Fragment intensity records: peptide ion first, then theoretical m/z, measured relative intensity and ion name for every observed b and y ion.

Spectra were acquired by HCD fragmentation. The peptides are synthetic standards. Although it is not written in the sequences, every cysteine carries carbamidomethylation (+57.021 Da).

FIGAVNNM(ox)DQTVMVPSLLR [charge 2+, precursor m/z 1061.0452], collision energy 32
175.119 78 y1
261.160 58 b2
288.203 35 y2
318.181 132 b3
389.218 86 b4
401.287 16 y3
488.319 24 y4
585.372 999 y5
602.330 8 b6
684.440 196 y6
716.373 7 b7
815.481 270 y7
863.408 9 b8
914.549 124 y8
978.435 8 b9
1015.597 131 y9
1143.655 103 y10
1258.682 108 y11
1306.610 9 b12
1405.718 31 y12
1519.761 35 y13
1633.771 61 b15
1633.804 61 y14
1732.872 13 y15

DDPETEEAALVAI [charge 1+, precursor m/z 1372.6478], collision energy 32
203.139 10 y2
328.114 19 b3
558.204 113 b5
687.247 145 b6
816.289 254 b7
887.326 567 b8
958.364 999 b9
1071.448 205 b10
1170.516 35 b11

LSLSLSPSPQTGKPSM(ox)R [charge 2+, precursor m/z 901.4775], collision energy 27
201.123 73 b2
401.239 128 b4
506.239 336 y4
509.261 117 y9^2
601.303 337 y11^2
644.819 403 y12^2
701.361 141 y13^2
744.877 223 y14^2
792.403 133 y7
801.419 230 y15^2
844.935 102 y16^2
1017.515 318 y9
1201.599 999 y11
1288.631 605 y12
1296.716 118 b13
1401.715 94 y13

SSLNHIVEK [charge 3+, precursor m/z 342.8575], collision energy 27
147.113 999 y1
175.071 520 b2
370.208 786 y6^2
426.751 787 y7^2
470.267 366 y8^2
488.308 386 y4
625.367 421 y5
739.410 495 y6

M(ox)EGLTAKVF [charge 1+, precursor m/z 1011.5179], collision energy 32
265.155 72 y2
277.085 678 b2
334.107 807 b3
393.250 546 y3
447.191 395 b4
464.287 274 y4
548.238 375 b5
565.334 247 y5
619.276 438 b6
735.440 198 y7
747.371 313 b7
846.439 999 b8

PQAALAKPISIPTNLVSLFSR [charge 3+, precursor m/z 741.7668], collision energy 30
175.119 33 y1
226.119 373 b2
297.156 142 b3
368.193 125 b4
389.235 36 b8^2
409.219 42 y3
481.277 101 b5
489.293 82 b10^2
522.303 50 y4
545.835 114 b11^2
552.314 233 b6
567.319 550 y10^2
609.336 360 y5
680.409 84 b7
701.906 45 b14^2
708.404 342 y6
772.446 74 y14^2
821.488 94 y7
836.493 58 y15^2
872.012 53 y16^2
890.546 50 b9
928.554 48 y17^2
935.531 183 y8
964.072 57 y18^2
977.578 54 b10
999.591 198 y19^2
1036.579 120 y9
1063.620 65 y20^2
1090.662 336 b11
1133.631 999 y10
1333.747 50 y12
1543.884 96 y14

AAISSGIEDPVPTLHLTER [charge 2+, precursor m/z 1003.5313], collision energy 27
175.119 131 y1
256.166 83 b3
304.162 35 y2
343.198 54 b4
405.209 107 y3
430.230 42 b5
487.251 237 b6
518.293 117 y4
581.833 60 y10^2
600.335 197 b7
655.352 214 y5
760.409 46 y13^2
768.436 50 y6
788.920 83 y14^2
832.436 133 y15^2
844.405 335 b9
875.952 231 y16^2
932.494 112 y17^2
941.457 36 b10
966.537 782 y8
1040.526 121 b11
1065.605 84 y9
1137.579 54 b12
1162.658 999 y10
1277.685 288 y11
1406.727 366 y12
1519.812 78 y13
1576.833 115 y14
1601.853 50 b16
1663.865 65 y15
1750.897 38 y16

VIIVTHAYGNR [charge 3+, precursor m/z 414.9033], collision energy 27
175.119 33 y1
213.160 395 b2
289.162 5 y2
326.244 25 b3
346.183 87 y3
359.175 547 y6^2
409.699 788 y7^2
459.233 424 y8^2
509.247 304 y4
515.775 999 y9^2
572.317 181 y10^2
580.284 568 y5
717.343 263 y6
818.390 512 y7
917.459 115 y8
1030.543 4 y9